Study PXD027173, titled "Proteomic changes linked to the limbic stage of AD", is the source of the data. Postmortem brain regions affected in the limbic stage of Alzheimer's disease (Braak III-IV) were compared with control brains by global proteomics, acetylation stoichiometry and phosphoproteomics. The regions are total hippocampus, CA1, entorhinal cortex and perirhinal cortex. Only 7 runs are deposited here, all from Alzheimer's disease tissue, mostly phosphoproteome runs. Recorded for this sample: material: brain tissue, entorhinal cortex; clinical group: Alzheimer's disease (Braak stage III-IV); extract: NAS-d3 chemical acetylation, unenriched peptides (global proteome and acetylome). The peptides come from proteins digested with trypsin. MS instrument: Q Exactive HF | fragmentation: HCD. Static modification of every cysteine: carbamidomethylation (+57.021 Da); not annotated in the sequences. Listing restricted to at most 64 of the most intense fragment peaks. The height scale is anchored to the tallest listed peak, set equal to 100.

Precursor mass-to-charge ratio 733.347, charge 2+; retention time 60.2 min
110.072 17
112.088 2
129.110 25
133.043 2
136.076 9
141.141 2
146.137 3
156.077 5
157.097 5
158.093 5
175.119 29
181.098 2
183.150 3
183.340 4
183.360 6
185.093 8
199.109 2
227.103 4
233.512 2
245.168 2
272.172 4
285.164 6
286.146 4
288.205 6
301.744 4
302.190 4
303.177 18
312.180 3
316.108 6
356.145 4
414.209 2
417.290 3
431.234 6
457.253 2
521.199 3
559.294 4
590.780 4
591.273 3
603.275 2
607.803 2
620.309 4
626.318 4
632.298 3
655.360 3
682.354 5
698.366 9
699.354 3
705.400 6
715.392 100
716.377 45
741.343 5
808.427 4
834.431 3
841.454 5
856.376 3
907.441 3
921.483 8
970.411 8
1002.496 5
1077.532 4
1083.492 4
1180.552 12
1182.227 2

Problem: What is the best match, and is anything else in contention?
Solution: SPTPLNDDQWHR
Estimated probability: 0.99

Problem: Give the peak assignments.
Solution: immonium H at 110.072, immonium R-NH3 at 112.088, a2 at 157.097, y1-NH3 at 158.093, y1 at 175.119, b2 at 185.093, y2 at 312.180, y9²⁺ at 590.780, y4 at 626.318, y10-H2O²⁺ at 632.298, y5 at 741.343, y6 at 856.376, y7 at 970.411, y8 at 1083.492, y9 at 1180.552